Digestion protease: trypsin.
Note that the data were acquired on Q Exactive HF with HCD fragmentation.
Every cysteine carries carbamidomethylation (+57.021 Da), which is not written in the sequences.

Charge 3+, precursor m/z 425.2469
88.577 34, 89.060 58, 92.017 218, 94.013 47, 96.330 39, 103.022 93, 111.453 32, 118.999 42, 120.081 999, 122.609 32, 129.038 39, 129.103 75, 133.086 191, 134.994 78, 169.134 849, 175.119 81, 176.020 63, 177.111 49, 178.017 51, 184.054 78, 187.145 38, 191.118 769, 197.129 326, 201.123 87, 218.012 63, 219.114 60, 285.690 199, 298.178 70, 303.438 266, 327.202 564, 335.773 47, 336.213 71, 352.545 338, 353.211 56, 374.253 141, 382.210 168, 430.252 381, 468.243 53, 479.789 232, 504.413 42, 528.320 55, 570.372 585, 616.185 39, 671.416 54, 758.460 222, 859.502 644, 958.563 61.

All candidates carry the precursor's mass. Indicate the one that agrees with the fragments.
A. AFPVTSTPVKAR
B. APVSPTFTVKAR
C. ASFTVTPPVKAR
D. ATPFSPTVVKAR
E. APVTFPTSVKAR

A: AFPVTSTPVKAR. Matching b and y ions: 13 for A, 2 for B, 4 for C, 2 for D and 3 for E.

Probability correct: 99%
Matched peaks: 175.119 y_1; 374.253 y_3; 570.372 y_5; 285.690 y_5^2+; 671.416 y_6; 336.213 y_6^2+; 758.460 y_7; 859.502 y_8; 430.252 y_8^2+; 958.563 y_9; 479.789 y_9^2+; 528.320 y_10^2+; 352.545 y_10^3+; 219.114 b_2; 327.202 y_6-H2O^2+; 191.118 a_2; 169.134 int. PV-CO; 197.129 int. PV; 201.123 int. VT; 298.178 int. PVT; 120.081 Imm-F